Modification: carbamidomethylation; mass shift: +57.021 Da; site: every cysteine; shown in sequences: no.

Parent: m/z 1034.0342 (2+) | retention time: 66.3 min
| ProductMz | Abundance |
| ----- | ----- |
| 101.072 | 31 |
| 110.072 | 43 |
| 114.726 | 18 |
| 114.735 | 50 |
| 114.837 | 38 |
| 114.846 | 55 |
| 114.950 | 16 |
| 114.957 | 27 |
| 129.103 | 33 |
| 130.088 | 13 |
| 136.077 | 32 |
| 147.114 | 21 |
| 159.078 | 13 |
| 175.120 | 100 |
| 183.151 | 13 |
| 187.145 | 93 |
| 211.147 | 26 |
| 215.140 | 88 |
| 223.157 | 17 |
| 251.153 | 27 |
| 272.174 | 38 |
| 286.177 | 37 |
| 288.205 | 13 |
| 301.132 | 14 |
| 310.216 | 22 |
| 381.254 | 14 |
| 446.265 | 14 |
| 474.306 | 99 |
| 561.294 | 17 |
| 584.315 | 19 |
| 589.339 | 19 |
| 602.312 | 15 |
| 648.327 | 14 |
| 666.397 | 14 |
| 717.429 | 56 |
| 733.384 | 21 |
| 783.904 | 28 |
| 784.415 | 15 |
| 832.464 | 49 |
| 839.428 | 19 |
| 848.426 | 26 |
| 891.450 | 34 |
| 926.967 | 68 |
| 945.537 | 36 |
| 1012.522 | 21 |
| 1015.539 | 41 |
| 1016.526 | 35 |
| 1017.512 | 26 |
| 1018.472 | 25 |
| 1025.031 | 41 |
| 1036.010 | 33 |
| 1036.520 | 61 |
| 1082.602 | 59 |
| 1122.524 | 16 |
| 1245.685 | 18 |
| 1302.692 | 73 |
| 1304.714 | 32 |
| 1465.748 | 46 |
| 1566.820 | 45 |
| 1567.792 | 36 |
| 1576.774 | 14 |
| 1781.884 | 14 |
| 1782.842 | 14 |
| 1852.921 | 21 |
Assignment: TIASQTYGYHIDKDSVIR
Probability correct: 99%
Not ruled out: none close
Modifications: none
Formula: C91H143N25O30
Error: +5.1 ppm
Intensity explained: 58%
Bonds covered: 13 of 17
Measured neutral mass: 2066.054 Da
Residues whose order the peaks leave open: T1-I2, S4-Q5, G8-Y9, S15-V16
Annotation:
y1 175.12
y4 474.31
a2 187.15
b2 215.14
y11 1302.69
y16²⁺ 926.97
y9 1082.60
y6 717.43
y7 832.46
y12 1465.75
Imm-H 110.07
prec-H2O²⁺ 1025.03
b3 286.18
y8 945.54
y15²⁺ 891.45
Imm-Y 136.08
Imm-Q 101.07
y13²⁺ 783.90
internal-HI 251.15
y16 1852.92
y12²⁺ 733.38
y5 589.34
y14-NH3²⁺ 839.43
b6-H2O 584.32
internal-HI-CO 223.16
b10 1122.52
b6 602.31
internal-YH 301.13
y15 1781.88
y2 288.21
internal-AS 159.08

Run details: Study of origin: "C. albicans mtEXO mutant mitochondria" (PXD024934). The sample analysed here came from Candida albicans. Experimental condition: material: isolated mitochondria; extract: FASP trypsin digest. Digestion enzyme: trypsin. Instrument: LTQ Orbitrap Elite; fragmentation: HCD.